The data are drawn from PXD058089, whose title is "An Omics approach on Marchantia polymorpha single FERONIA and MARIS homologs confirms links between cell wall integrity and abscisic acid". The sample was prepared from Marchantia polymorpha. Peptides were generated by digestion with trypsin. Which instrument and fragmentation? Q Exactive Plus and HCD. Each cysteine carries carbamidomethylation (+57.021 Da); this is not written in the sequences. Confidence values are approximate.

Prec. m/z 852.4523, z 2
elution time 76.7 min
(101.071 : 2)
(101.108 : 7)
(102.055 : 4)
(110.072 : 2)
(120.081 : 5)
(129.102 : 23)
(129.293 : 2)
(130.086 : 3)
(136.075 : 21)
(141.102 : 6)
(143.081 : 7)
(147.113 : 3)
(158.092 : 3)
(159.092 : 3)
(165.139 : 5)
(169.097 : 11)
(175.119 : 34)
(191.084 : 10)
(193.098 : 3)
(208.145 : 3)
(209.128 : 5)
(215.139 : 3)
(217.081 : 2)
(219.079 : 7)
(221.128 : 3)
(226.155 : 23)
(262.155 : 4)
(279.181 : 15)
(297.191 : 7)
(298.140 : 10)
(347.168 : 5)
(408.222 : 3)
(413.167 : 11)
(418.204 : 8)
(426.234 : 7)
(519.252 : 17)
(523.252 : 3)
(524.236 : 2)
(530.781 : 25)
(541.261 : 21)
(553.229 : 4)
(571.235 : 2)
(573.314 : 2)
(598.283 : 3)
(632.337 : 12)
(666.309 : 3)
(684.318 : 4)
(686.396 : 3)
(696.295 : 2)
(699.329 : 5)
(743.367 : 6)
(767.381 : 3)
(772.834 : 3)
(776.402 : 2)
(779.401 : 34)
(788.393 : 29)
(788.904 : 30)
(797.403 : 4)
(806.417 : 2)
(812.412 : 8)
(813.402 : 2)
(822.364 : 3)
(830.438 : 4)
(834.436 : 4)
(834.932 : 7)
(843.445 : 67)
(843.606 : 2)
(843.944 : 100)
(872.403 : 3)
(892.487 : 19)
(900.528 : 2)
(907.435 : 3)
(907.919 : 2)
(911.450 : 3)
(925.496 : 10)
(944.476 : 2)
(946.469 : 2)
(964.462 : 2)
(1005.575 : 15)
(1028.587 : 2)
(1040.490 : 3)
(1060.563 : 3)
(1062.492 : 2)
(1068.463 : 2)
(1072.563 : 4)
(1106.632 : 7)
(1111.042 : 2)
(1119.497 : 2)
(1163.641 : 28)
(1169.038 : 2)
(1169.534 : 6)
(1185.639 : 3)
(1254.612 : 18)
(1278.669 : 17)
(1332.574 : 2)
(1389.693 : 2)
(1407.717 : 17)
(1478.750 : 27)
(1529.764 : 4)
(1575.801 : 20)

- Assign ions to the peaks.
  175.119,y1
347.168,y3
418.204,y4
519.252,y5
632.337,y6
779.401,y7
892.487,y8
1005.575,y9
1106.632,y10
1163.641,y11
1278.669,y12
1407.717,y13
1478.750,y14
1575.801,y15
226.155,b2
297.191,b3
426.234,b4
541.261,b5
598.283,b6
699.329,b7
812.412,b8
925.496,b9
1072.563,b10
1185.639,b11
158.092,y1-NH3
573.314,y11-H2O++
1389.693,y13-H2O
208.145,b2-H2O
209.128,b2-NH3
279.181,b3-H2O
408.222,b4-H2O
523.252,b5-H2O
524.236,b5-NH3
101.108,a1
843.445,precursor-H2O++
843.944,precursor-NH3++
141.102,internal PA-CO
169.097,internal PA
215.139,internal TL
298.140,internal PAE
413.167,internal PAED
571.235,internal PAEDGT
102.055,imm. E
120.081,imm. F

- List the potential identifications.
  KPAEDGTLIFLTAGDR
Match confidence: 0.99

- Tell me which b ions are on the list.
  b2, b3, b4, b5, b6, b7, b8, b9, b10 and b11.